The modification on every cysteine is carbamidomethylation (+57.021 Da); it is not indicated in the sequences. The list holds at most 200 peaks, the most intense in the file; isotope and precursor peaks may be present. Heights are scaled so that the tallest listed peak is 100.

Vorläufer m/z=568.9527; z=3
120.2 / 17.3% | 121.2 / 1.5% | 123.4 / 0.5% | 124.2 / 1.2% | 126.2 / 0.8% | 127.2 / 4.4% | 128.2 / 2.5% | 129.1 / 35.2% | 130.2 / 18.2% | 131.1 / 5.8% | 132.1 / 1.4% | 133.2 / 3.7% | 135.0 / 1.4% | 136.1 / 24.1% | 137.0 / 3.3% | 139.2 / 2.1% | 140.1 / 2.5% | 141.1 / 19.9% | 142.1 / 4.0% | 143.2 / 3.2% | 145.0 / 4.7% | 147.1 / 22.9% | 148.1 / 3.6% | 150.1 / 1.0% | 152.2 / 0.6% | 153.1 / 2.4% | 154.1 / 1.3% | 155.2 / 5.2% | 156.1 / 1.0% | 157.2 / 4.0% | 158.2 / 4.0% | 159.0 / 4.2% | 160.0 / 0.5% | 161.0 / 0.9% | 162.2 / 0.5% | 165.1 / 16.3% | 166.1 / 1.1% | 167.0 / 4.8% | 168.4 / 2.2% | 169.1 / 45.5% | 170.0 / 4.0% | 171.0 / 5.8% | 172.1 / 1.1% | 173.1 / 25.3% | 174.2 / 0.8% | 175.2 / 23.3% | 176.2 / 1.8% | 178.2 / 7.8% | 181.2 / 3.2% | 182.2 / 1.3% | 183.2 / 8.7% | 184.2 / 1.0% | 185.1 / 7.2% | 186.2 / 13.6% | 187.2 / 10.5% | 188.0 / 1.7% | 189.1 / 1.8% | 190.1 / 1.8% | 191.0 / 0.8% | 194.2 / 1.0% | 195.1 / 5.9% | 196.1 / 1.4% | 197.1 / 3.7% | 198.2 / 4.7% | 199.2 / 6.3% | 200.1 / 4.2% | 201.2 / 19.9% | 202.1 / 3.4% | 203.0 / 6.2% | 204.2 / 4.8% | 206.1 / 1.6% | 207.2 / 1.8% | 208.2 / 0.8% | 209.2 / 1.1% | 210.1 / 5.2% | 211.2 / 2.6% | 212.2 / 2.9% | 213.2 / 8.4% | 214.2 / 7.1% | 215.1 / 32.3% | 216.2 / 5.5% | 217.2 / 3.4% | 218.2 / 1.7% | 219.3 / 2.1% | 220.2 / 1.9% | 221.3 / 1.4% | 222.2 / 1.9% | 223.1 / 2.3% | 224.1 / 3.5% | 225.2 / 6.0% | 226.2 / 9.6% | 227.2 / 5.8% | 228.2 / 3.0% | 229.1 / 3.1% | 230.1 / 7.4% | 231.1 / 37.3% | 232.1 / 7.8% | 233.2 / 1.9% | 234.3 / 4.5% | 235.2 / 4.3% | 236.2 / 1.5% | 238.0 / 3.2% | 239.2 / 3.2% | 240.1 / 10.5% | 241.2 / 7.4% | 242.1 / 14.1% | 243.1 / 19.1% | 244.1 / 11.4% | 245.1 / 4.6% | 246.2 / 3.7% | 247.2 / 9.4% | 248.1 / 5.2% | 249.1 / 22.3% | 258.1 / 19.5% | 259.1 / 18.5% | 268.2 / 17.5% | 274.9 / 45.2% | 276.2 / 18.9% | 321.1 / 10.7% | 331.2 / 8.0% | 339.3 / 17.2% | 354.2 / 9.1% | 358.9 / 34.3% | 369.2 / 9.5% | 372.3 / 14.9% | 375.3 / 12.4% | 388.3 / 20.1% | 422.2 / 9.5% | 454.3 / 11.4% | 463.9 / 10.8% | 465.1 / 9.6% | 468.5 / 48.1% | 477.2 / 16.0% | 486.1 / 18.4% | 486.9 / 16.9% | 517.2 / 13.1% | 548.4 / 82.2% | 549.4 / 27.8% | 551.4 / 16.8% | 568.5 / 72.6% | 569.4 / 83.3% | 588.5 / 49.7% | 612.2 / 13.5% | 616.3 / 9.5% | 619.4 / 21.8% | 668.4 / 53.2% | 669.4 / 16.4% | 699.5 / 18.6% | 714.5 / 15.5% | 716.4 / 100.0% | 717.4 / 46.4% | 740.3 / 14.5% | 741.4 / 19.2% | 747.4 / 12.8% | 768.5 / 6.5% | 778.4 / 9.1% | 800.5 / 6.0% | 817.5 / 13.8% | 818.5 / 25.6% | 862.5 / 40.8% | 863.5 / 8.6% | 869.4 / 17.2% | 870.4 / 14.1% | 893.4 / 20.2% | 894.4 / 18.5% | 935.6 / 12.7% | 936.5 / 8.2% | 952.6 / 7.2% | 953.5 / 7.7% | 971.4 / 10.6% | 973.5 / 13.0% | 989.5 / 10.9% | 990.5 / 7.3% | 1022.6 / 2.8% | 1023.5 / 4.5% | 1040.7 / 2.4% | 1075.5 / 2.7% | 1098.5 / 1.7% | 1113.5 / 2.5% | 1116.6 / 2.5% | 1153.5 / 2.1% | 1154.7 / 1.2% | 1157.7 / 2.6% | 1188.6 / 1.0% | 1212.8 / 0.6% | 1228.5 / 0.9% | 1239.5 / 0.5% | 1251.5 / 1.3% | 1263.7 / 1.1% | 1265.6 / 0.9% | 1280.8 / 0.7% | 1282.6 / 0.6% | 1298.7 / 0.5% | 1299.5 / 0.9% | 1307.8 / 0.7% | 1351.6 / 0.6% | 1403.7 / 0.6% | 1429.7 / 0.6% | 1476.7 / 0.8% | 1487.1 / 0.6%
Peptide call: EKKDEEETPAPIYR, 99%
PTMs: none
Formula: C74H117N19O27
Calculated mass: 1703.8366 Da
Backbone bonds with an ion: 8 of 13
Protein match: E3 ubiquitin-protein ligase HERC2 (HERC2, O95714)
Protein positions: 80-93
Precursor neutral mass: 1703.836 Da
Peak assignments: 175.2 [y1+] | 226.2 [y3++] | 548.4 [y4+] | 274.9 [y4++] | 619.4 [y5+] | 716.4 [y6+] | 358.9 [y6++] | 817.5 [y7+] | 1075.5 [y9+] | 258.1 [b2+] | 989.5 [b8+] | 1157.7 [b10+] | 157.2 [y1-H2O+] | 321.1 [y2-NH3+] | 699.5 [y6-NH3+] | 240.1 [b2-H2O+] | 369.2 [b3-NH3+] | 612.2 [b5-H2O+] | 741.4 [b6-H2O+] | 971.4 [b8-H2O+] | 230.1 [a2+] | 136.1 [imm Y] | 549.4 [y4+ M+1] | 717.4 [y6+ M+1] | 990.5 [b8+ M+1]

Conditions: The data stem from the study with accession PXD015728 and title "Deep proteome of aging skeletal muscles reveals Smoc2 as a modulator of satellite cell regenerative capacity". Sample from Homo sapiens. The protease used was trypsin. Data acquired on Orbitrap Fusion Lumos. Fragment m/z values are accurate only to about 0.5.